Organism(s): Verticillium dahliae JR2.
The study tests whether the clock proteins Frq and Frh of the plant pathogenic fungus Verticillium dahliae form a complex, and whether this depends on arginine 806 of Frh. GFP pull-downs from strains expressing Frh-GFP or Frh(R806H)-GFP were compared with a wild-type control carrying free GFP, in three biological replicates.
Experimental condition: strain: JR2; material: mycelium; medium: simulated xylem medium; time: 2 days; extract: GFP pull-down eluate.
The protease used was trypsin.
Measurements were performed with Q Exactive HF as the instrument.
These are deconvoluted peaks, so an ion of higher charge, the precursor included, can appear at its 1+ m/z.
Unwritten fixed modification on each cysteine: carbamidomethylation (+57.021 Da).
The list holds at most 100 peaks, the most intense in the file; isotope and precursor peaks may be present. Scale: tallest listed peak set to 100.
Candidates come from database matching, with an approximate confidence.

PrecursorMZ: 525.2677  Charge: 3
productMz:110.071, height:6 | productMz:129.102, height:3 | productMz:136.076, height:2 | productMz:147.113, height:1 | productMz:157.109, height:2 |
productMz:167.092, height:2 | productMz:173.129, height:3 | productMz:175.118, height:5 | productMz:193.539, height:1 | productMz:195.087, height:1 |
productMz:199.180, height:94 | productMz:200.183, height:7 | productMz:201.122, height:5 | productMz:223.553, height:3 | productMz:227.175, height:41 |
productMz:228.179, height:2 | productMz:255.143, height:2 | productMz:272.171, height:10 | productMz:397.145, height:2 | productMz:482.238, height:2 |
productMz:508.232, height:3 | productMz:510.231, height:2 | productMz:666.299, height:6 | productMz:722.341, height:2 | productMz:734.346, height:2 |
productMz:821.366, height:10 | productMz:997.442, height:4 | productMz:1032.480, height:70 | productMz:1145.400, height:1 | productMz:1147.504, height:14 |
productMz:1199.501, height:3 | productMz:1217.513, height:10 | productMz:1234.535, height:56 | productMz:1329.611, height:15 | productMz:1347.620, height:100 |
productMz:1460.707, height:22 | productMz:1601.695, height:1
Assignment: LLLSDGHSCYRPR
Match confidence: confident
Lower-ranked matches: none
PTMs: only the fixed ones | Molecular formula: C67H108N22O20S | Calculated mass: 1572.7831 Da | Mass error: -1.2 ppm | Share of listed intensity explained: 95% | Backbone bonds with an ion: 7 of 12 | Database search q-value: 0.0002 | Protein match: 40S ribosomal protein S6 (BJF96_g298, A0A366NXJ3) | Measured neutral mass: 1572.781 Da
Fragment ions: 110.071 = Imm-H; 136.076 = Imm-Y; 157.109 = y_1-H2O; 167.092 = int GH-CO; 173.129 = int LS-CO; 175.118 = y_1; 195.087 = int GH; 199.180 = a_2; 200.183 = a_2 isotope; 201.122 = int LS; 227.175 = b_2; 228.179 = b_2 isotope; 255.143 = y_2-NH3; 272.171 = y_2; 397.145 = int SDGH; 508.232 = y_8-NH3^2+; 722.341 = y_12-NH3^2+; 734.346 = y_5-NH3; 821.366 = y_6-NH3; 1032.480 = y_8; 1147.504 = y_9; 1217.513 = y_10-NH3; 1234.535 = y_10; 1329.611 = y_11-H2O; 1347.620 = y_11; 1460.707 = y_12